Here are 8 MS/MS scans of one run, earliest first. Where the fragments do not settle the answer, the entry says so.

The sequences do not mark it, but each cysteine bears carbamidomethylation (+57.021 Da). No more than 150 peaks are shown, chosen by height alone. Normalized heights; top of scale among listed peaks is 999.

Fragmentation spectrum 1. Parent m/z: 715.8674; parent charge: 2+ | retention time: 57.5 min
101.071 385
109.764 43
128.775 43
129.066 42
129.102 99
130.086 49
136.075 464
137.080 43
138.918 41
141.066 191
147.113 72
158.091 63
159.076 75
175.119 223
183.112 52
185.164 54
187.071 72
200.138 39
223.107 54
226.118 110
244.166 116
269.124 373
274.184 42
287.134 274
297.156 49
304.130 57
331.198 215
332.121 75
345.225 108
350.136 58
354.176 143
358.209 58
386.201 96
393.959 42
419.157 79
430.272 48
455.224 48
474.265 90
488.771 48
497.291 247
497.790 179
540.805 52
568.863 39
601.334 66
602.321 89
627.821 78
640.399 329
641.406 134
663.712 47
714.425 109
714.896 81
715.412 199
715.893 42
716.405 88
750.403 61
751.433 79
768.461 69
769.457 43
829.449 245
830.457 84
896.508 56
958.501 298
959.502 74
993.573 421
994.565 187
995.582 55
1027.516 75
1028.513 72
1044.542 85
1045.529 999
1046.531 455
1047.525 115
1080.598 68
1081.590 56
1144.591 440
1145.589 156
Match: GTQVSENLQQ(deam)AVR
Confidence: 0.90
Other possibilities: none
Molecular formula: C58H99N19O23 | Monoisotopic mass: 1429.7161 Da
Matched peaks: imm. Q at 101.071, b2-H2O at 141.066, y1-NH3 at 158.091, b2 at 159.076, y1 at 175.119, b3-H2O at 269.124, y2 at 274.184, b3 at 287.134, y3 at 345.225, y6++ at 358.209, b4 at 386.201, b5-H2O at 455.224, y4 at 474.265, y5 at 602.321, y11-H2O++ at 627.821, y7 at 829.449, y7 iso1 at 830.457, y8 at 958.501, y8 iso1 at 959.502, y9-H2O at 1027.516, y9-H2O iso1 at 1028.513, y9 at 1045.529, y9 iso1 at 1046.531, y9 iso2 at 1047.525, y10 at 1144.591, y10 iso1 at 1145.589

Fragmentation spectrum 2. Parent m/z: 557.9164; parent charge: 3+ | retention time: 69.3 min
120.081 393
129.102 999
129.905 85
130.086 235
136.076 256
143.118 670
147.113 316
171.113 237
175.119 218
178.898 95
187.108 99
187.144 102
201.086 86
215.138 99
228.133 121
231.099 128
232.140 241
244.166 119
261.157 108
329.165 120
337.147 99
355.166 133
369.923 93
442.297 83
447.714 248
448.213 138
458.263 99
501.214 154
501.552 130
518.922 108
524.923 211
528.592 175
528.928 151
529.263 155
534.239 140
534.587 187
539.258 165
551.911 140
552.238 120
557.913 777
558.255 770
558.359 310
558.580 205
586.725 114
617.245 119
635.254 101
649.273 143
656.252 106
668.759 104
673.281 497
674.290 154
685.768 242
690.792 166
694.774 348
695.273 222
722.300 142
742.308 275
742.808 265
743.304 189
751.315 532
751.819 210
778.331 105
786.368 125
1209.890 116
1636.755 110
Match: AVISEVEKEMNGDGR + a calcium ion in place of two protons (+37.947 Da) (site open)
Confidence: 0.40
Other possibilities: none
Matched peaks: a2 at 143.118, b2 at 171.113, y1 at 175.119, y2 at 232.140, b8++ at 447.714, b8++ iso1 at 448.213, y13+++ at 501.214, y13+++ iso1 at 501.552, y14+++ at 534.239, precursor-H2O+++ at 551.911, precursor-NH3+++ at 552.238, precursor+++ at 557.913, y6 at 649.273, y12-H2O++ at 685.768, y12++ at 694.774, y12++ iso1 at 695.273, y13-H2O++ at 742.308, y13-H2O++ iso1 at 742.808, y13-H2O++ iso2 at 743.304, y13++ at 751.315, y13++ iso1 at 751.819

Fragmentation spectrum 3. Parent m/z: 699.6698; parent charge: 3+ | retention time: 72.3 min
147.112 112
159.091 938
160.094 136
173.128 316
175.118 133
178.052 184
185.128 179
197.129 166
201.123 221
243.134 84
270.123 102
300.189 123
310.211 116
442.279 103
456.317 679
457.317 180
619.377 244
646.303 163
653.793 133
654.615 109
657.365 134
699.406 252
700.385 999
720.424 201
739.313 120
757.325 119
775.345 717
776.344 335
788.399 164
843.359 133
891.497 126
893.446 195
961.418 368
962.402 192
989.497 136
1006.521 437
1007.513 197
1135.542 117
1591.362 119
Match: KSEETAEWEDGNTYPVIK at M+1
Confidence: 0.99
Other possibilities: none
Molecular formula: C92H138N22O34 | Monoisotopic mass: 2094.9746 Da
Matched peaks: y1 at 147.112, imm. W at 159.091, imm. W iso1 at 160.094, internal-PV at 197.129, internal-PVI at 310.211, y4 at 456.317, y4 iso1 at 457.317, y5 at 619.377, b6 at 646.303, y6 at 720.424, b13++ at 739.313, b7-H2O at 757.325, b7 at 775.345, b7 iso1 at 776.344, y8 at 891.497, b8 at 961.418, y9-NH3 at 989.497, y9 at 1006.521, y10 at 1135.542

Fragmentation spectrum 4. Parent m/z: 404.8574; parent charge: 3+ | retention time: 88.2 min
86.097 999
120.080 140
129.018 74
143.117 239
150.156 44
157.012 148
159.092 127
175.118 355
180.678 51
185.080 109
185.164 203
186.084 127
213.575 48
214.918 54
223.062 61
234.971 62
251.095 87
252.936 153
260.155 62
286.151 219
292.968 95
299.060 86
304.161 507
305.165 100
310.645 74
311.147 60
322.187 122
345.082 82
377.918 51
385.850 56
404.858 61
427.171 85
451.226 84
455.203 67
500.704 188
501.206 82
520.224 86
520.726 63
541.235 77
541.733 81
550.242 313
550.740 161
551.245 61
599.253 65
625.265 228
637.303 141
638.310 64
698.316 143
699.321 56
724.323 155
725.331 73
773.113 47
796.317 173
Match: IVFPEGLDER with a calcium ion in place of two protons (+37.947 Da); the site is not settled
Confidence: 0.90
Other possibilities: none
Matched peaks: imm. L/I at 86.097, imm. F at 120.080, y1 at 175.118, a2 at 185.164, y2-H2O at 286.151, y2 at 304.161, y2 iso1 at 305.165, precursor+++ at 404.858, y7++ at 427.171, y8++ at 500.704, y8++ iso1 at 501.206, y9-H2O++ at 541.235, y9-H2O++ iso1 at 541.733, y9++ at 550.242, y9++ iso1 at 550.740, y9++ iso2 at 551.245

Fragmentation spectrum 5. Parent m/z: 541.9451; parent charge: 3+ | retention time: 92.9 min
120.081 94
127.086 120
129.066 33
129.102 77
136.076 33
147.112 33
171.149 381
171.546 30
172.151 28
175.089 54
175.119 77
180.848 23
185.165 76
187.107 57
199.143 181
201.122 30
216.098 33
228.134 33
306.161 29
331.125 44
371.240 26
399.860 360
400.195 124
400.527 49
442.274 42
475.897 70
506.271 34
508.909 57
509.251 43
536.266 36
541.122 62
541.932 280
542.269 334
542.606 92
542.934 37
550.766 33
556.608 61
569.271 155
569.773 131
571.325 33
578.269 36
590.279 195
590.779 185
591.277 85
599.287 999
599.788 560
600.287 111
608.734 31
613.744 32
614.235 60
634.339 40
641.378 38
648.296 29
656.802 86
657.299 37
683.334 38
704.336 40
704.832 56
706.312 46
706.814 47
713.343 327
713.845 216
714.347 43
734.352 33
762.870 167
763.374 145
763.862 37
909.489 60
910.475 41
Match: unassigned

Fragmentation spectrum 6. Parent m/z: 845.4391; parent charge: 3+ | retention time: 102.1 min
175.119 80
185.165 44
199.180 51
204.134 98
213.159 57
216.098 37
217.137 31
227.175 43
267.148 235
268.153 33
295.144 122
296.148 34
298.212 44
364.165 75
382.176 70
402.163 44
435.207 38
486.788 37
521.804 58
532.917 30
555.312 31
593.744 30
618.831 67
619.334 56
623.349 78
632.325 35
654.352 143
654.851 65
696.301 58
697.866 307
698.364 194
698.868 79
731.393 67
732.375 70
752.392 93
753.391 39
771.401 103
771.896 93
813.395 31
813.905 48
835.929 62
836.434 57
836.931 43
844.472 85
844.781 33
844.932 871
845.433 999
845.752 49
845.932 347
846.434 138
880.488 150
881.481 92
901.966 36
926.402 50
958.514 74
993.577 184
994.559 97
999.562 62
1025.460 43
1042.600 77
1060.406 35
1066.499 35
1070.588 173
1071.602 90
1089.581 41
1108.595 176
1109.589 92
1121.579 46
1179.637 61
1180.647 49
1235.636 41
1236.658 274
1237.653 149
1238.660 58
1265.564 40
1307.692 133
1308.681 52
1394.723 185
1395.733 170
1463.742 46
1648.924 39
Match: MLKREDLIAPMNYNLVNEIEK at M+1
Confidence: 0.75
Other possibilities: none
Matched peaks: a2 at 217.137, internal-LIA at 298.212, y5 at 632.325, b12-H2O++ at 697.866, b12-H2O++ iso1 at 698.364, b12-H2O++ iso2 at 698.868, y6 at 731.393, y12++ at 732.375, b15++ at 901.966, y8 at 958.514, b8 at 999.562, a9 at 1042.600, b9 at 1070.588, y9 at 1121.579, y10 at 1235.636, b12-H2O at 1394.723, b12-H2O iso1 at 1395.733, y12 at 1463.742

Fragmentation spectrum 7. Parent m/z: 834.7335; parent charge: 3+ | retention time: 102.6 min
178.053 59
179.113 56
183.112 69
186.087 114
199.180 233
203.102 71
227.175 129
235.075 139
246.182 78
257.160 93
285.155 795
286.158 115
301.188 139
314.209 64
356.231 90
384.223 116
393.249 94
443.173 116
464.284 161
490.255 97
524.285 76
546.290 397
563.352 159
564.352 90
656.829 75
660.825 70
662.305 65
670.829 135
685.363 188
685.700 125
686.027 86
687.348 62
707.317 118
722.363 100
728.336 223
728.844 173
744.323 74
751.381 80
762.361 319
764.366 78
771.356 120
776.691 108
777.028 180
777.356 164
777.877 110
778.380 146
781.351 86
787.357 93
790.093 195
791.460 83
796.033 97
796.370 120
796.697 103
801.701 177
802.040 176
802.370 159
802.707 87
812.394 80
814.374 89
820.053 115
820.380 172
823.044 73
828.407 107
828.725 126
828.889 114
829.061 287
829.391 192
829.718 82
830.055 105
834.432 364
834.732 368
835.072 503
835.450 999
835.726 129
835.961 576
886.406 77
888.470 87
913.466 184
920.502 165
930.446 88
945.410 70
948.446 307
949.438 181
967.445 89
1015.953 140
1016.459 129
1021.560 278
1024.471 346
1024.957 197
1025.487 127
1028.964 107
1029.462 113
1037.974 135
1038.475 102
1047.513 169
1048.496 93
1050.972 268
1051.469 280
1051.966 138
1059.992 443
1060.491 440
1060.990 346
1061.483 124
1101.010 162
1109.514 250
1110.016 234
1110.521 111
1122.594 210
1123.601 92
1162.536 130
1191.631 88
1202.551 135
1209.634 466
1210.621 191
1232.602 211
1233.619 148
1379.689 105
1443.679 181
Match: not identified

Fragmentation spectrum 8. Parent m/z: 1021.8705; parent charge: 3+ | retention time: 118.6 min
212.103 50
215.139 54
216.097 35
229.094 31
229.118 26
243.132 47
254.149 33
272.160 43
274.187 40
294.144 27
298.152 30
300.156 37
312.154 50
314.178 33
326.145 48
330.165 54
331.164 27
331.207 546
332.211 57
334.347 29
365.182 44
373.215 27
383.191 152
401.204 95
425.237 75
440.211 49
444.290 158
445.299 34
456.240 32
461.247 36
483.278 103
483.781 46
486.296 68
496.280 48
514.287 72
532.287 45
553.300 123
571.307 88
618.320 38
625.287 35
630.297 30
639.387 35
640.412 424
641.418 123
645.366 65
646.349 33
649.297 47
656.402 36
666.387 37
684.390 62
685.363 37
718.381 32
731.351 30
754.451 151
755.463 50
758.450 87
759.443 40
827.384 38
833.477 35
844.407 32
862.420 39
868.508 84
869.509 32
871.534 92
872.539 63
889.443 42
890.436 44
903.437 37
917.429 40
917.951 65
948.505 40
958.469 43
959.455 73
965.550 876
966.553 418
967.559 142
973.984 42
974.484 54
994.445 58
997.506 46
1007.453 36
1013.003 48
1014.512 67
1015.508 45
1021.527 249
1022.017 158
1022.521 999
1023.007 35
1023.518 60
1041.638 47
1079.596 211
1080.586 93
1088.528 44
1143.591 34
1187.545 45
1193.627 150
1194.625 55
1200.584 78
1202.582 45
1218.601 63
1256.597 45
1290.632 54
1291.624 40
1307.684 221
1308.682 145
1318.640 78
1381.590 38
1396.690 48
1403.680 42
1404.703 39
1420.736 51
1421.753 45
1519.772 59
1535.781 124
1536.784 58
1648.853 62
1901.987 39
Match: ELSALGINTDFGPVLDINNNPNNPVIGVR at M+1
Confidence: 0.99
Other possibilities: none
Molecular formula: C134H216N38O44 | Monoisotopic mass: 3061.5833 Da
Matched peaks: internal-NP at 212.103, a2 at 215.139, internal-NT at 216.097, internal-NN at 229.094, internal-LD at 229.118, b2 at 243.132, internal-GPV at 254.149, internal-LSA at 272.160, y2 at 274.187, b3-H2O at 312.154, y3-NH3 at 314.178, internal-NNP at 326.145, b3 at 330.165, y3 at 331.207, y3 iso1 at 332.211, b4-H2O at 383.191, b4 at 401.204, internal-PVLD at 425.237, y4 at 444.290, y9++ at 483.278, y9++ iso1 at 483.781, b5-H2O at 496.280, b5 at 514.287, b6-H2O at 553.300, b6 at 571.307, y6 at 640.412, y6 iso1 at 641.418, b7-H2O at 666.387, b7 at 684.390, y7 at 754.451, y8 at 868.508, y8 iso1 at 869.509, y9-NH3 at 948.505, y9 at 965.550, y9 iso1 at 966.553, y9 iso2 at 967.559, b10 at 1014.512, b10 iso1 at 1015.508, precursor+++ at 1021.527, y10 at 1079.596, y11 at 1193.627, y11 iso1 at 1194.625, b12-H2O at 1200.584, b12 at 1218.601, y12-NH3 at 1290.632, y12 at 1307.684, y12 iso1 at 1308.682, b14-H2O at 1396.690, y13 at 1420.736, y14 at 1535.781, y14 iso1 at 1536.784, y15 at 1648.853, y18 at 1901.987

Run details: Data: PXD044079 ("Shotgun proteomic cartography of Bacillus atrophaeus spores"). organism=Bacillus atrophaeus ATCC 9372. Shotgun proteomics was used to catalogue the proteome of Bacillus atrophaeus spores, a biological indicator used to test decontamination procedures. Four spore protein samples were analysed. Sample details: strain: ATCC 9372; material: spores; extract: SDS-PAGE single band, trypsin digest. Proteins were digested with trypsin. The spectra were recorded on Q Exactive HF.